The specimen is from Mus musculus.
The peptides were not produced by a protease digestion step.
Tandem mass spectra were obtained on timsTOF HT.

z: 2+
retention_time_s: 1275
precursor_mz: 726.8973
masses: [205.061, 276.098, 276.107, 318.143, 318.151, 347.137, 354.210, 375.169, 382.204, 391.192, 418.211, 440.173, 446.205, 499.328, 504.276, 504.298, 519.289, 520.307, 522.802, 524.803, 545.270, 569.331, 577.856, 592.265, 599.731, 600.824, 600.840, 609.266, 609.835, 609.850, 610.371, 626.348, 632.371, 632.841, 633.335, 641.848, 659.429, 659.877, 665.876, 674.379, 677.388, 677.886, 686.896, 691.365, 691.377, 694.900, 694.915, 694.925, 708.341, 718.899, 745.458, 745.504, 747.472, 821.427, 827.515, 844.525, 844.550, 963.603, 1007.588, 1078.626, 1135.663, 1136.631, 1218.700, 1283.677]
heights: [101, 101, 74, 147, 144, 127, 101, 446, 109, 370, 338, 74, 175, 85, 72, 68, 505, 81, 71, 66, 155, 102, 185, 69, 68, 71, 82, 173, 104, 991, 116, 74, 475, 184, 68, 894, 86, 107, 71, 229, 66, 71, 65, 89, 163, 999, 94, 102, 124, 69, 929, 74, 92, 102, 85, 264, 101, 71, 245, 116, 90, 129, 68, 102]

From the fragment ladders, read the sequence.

The 2+ precursor ion, m/z 726.8973, has neutral mass 1451.780 Da.

With water plus a proton (19.018) as the starting point, the y ladder from the C-terminus reads:
y(n) 391.192: +372.174 = a mass that would fit W + W
y(n) 519.289: +128.097 = K
y(n) 632.371: +113.082 = L/I
y(n) 745.458: +113.087 = L/I
y(n) 844.525: +99.067 = V
y(n) 1007.588: +163.063 = Y
y(n) 1078.626: +71.038 = A
y(n) 1135.663: +57.037 = G
Step from the final y ion to the whole peptide (MH+): 317.12 = a gap (could be M + W, in either order)

Beginning at a proton (1.007), read the b ions from the N-terminus:
b(n) 318.151: +317.144 = unidentified residues
b(n) 375.169: +57.018 = G
b(n) 446.205: +71.036 = A
b(n) 609.266: +163.061 = Y
b(n) 708.341: +99.075 = V
b(n) 821.427: +113.086 = L/I
b(n) 1218.700: +397.273 = unidentified residues
Taking water and the last b ion from MH+ leaves 216.08 = a gap (could be C + L/I, or D + T, or E + S, in either order)

From b 1218.700, y 391.192 and the neutral mass: 156.10 = R

Combined: [317.144 Da]GAYVLLKR[216.08 Da]. These steps give only the mass of each gap. L stands for leucine or isoleucine, which have the same mass.

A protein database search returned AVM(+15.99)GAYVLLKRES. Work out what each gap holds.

317.144: AVM(+15.99), 317.141 by calculation
216.08: ES, 216.075 by calculation
Whole peptide: calculated 1451.781 Da, measured 1451.780.

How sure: 99%
Identified fragments:
- b3, 318.15
- b4, 375.17
- y3, 391.19
- a5, 418.21
- b5, 446.21
- y8++, 504.30
- y4, 519.29
- b10-H2O++, 522.80
- b6-CH4SO, 545.27
- b11-H2O++, 600.84
- b6, 609.27
- b11++, 609.85
- y5, 632.37
- y11-H2O++, 632.84
- y11-NH3++, 633.34
- y11++, 641.85
- b12++, 674.38
- y12++, 691.38
- precursor-CH4SO++, 694.90
- b7, 708.34
- y6, 745.46
- b8, 821.43
- y7, 844.53
- y8, 1007.59
- y9, 1078.63
- y10, 1135.66
- b11, 1218.70